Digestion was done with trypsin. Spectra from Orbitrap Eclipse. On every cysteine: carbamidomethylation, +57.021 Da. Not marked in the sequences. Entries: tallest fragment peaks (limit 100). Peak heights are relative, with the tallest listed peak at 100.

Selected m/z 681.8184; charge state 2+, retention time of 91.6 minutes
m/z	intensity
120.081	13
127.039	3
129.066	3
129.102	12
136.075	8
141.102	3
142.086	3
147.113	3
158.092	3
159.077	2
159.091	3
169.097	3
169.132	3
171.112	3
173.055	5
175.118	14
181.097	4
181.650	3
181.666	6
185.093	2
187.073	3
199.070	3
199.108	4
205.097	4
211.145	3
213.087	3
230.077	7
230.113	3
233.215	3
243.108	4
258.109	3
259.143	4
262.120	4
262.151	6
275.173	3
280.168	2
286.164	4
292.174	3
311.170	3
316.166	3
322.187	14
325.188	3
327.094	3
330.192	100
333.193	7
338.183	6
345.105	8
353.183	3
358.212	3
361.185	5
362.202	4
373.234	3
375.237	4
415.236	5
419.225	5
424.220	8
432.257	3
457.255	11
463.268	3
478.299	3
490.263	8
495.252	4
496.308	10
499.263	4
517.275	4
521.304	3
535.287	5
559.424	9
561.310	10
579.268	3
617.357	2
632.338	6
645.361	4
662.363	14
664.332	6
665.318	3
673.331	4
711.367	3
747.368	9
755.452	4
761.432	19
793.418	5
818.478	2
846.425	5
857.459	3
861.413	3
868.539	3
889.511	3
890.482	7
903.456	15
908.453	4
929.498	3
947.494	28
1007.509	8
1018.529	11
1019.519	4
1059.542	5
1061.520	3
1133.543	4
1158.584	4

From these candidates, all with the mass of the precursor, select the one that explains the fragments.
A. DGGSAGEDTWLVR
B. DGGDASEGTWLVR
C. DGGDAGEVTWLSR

DGGDAGEVTWLSR, labeled C. How many b and y ions match? 4 for A, 7 for B and 13 for C.

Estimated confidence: 99%
Matched peaks:
m/z 947.494: y8
m/z 761.432: y6
m/z 175.118: y1
m/z 662.363: y5
m/z 1018.529: y9
m/z 561.310: y4
m/z 345.105: b4
m/z 230.077: b3
m/z 890.482: y7
m/z 262.151: y2
m/z 173.055: b2
m/z 375.237: y3
m/z 1133.543: y10
m/z 159.091: imm. W
m/z 258.109: int(AGE)
m/z 158.092: y1-NH3
m/z 358.212: y3-NH3
m/z 929.498: y8-H2O
m/z 327.094: b4-H2O